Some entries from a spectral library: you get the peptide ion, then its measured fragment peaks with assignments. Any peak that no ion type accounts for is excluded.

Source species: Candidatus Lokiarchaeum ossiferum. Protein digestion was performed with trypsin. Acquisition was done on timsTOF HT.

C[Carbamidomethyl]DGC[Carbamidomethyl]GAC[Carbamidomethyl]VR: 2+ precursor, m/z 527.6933
mz[333.084] = 19 b3
mz[434.219] = 8 y3
mz[505.255] = 47 y4
mz[518.685] = 12 prec-H2O 2+
mz[562.276] = 53 y5
mz[722.310] = 25 y6
mz[779.329] = 100 y7
mz[894.353] = 34 y8
mz[895.358] = 36 y8 isotope
Posterior probability: 99%